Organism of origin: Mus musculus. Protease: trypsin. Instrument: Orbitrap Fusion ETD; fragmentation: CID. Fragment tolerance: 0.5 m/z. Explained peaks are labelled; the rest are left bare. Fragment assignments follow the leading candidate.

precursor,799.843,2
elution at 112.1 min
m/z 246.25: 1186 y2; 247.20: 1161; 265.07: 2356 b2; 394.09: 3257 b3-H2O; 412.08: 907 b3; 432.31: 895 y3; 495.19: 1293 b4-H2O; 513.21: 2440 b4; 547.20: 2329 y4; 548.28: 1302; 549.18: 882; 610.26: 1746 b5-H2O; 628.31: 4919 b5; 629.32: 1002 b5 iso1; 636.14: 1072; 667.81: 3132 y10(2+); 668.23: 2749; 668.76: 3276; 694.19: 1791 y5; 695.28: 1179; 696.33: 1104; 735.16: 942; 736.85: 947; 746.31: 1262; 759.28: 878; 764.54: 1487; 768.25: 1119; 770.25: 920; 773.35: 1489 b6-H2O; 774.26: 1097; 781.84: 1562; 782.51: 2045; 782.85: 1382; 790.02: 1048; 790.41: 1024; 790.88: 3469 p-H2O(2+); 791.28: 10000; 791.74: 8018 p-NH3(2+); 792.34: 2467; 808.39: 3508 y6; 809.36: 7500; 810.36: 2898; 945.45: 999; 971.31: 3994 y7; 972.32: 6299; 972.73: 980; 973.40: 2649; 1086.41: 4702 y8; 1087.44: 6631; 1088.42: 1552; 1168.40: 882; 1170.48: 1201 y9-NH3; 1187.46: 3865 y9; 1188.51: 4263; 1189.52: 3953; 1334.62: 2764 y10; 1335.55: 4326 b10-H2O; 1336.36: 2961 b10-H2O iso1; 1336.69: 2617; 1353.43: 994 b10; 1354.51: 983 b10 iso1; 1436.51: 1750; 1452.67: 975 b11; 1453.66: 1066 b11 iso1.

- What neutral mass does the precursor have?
  1597.671 Da [(m/z − 1.00728) × 2].

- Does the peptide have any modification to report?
  Yes; oxidation on M8.

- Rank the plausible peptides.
  YTFTDYNM(ox)DWVK (0.99)